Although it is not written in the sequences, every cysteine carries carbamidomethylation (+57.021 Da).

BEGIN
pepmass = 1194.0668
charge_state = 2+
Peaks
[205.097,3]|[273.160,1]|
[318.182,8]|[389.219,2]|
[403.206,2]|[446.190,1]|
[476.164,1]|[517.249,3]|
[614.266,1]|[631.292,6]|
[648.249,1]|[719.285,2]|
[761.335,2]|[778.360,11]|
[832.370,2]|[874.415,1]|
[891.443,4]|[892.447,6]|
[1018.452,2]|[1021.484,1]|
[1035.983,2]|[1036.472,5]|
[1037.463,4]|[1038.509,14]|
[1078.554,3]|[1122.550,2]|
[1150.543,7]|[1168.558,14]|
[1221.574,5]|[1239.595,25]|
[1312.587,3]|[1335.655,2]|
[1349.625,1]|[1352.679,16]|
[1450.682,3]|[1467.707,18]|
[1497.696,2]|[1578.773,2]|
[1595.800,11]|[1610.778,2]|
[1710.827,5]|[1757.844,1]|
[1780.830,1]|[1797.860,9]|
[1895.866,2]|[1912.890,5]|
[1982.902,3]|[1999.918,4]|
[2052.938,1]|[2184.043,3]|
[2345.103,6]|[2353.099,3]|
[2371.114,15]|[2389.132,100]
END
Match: GFIASDSDKDIAEFLFNNNNR, probability 99%
Chemical formula: C104H155N29O36 | Precursor error: +0.0 ppm | Intensity explained: 20% | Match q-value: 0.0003 | From protein: ARF guanine-nucleotide exchange factor 2 (GEA2, P39993) | Protein positions: 585-605 | Organism: Saccharomyces cerevisiae | Precursor neutral mass: 2386.119 Da | Residues the ladder does not order: G1-F2, S5-E13, N19-R21
Assignments: y_8 (1038.509); y_6 (778.360); b_3 (318.182); y_5 (631.292); y_10-NH3 (1221.574); y_7 (891.443); b_2 (205.097); y_4 (517.249); b_4 (389.219); b_10-H2O (1018.452); y_6-NH3 (761.335); y_3 (403.206); y_8-NH3 (1021.484); y_18-NH3 (2052.938); y_5-NH3 (614.266); b_13 (1349.625); y_7-NH3 (874.415); int DSDK (446.190)

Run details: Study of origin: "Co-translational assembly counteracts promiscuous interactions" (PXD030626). Sample source (organism): Saccharomyces cerevisiae. Recorded for this sample: material: affinity pull-down eluate. Digestion: trypsin. Analysis was carried out on Orbitrap Fusion Lumos. The peak lists were processed by MaxQuant, which moves fragments of known charge to their 1+ m/z.